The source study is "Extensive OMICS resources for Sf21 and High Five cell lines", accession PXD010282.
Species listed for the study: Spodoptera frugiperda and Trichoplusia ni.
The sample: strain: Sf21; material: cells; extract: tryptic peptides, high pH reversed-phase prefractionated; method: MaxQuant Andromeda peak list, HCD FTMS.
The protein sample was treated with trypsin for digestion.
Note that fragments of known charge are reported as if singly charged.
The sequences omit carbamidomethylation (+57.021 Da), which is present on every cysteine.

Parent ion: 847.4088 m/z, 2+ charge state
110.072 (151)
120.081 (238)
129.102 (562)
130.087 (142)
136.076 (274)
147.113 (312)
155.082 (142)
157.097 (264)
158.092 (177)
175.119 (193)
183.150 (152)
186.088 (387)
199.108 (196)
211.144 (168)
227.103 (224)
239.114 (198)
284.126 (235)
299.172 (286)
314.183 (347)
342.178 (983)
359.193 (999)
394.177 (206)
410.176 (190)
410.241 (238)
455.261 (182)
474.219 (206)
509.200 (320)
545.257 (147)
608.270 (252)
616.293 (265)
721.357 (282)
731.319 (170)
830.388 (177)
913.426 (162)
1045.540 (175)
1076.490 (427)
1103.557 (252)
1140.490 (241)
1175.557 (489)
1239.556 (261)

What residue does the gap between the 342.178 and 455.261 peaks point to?
The spacing comes out at 113.083. That corresponds to leucine or isoleucine (L/I), residue mass 113.084.

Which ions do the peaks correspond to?
147.113 [y1 +K]; 359.193 [y3 +PD]; 474.219 [y4 +D]; 545.257 [y5 +A]; 616.293 [y6 +A]; 731.319 [y7 +D]; 830.388 [y8 +V]; 1140.490 [y10 +YM[Oxidation]]; 1239.556 [y11 +V]; 157.097 [b2 +GV]; 342.178 [b4 +NA]; 455.261 [b5 +I]; 130.087 [y1-NH3]; 913.426 [y9-CH4SO]; 1076.490 [y10-CH4SO]; 1175.557 [y11-CH4SO]; 129.102 [a2]; 314.183 [a4]; 158.092 [internal-NA-CO]; 186.088 [internal-NA]; 284.126 [internal-ADP]; 299.172 [internal-NAI]; 410.176 [internal-VYM[Oxidation]]; 136.076 [imm(Y)]

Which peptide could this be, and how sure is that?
{"GVNAIVYM[Oxidation]VDAADPDK": "99%"}